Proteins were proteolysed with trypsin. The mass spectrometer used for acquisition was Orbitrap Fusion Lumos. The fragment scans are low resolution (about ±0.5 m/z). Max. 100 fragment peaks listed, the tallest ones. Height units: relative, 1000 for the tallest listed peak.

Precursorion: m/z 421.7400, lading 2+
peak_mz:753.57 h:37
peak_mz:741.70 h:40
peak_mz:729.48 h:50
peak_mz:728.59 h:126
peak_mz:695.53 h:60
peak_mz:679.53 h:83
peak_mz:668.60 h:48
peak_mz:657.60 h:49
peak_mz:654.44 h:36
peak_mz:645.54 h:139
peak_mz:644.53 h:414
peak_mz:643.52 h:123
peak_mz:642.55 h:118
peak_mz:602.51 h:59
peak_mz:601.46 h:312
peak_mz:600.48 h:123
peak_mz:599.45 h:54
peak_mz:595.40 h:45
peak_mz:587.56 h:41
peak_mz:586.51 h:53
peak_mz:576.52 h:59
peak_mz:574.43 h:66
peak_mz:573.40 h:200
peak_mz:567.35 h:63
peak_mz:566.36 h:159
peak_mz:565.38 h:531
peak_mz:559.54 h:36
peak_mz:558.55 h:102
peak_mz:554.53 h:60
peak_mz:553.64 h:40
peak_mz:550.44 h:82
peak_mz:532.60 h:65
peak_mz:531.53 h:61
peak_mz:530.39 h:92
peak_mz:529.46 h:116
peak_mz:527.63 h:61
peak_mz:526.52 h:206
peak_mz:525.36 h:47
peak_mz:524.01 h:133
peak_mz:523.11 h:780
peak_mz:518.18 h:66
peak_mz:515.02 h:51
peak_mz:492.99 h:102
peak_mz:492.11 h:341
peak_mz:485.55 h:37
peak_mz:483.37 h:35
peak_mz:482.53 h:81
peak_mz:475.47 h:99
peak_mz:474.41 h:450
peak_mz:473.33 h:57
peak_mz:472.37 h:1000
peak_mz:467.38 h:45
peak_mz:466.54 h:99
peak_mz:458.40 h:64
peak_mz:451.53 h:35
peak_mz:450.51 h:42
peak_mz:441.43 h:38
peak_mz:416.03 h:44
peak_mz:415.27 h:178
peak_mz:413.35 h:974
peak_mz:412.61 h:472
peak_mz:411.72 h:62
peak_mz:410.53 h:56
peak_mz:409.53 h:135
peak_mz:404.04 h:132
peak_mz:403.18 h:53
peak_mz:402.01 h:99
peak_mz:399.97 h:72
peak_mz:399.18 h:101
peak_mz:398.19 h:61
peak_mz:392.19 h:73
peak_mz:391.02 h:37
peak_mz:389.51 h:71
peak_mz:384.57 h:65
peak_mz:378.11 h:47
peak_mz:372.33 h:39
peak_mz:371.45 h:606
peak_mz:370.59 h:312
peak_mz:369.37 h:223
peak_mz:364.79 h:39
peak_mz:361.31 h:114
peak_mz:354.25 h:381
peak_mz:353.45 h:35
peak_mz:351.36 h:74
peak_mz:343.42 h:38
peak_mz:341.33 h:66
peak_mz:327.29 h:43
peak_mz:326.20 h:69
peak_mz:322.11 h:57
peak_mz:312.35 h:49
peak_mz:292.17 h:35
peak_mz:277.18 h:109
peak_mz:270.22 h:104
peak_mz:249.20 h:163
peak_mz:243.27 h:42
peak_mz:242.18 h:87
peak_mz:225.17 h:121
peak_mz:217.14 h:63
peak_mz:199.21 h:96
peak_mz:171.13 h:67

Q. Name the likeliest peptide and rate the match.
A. TPAVIADR (prob. 98%)

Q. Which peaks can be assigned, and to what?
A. 171.13 (a2) | 199.21 (b2) | 242.18 (a3) | 270.22 (b3) | 351.36 (b4-H2O) | 361.31 (y3) | 369.37 (b4) | 371.45 (y7²⁺) | 412.61 (p-H2O²⁺) | 474.41 (y4) | 475.47 (y4 M+1) | 482.53 (b5) | 483.37 (b5 M+1) | 573.40 (y5) | 574.43 (y5 M+1) | 644.53 (y6) | 645.54 (y6 M+1) | 668.60 (b7)

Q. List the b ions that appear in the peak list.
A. b2, b3, b4, b5 and b7.

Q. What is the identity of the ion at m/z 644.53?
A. At m/z 644.53 the ion is y6, which denotes the last 6 residues (AVIADR), charge 1+.

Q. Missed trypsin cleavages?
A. None.

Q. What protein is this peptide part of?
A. Malate synthase (SELMODRAFT_229879, D8QQK2), residues 91 to 98; it is shared, with other genes numbering 1.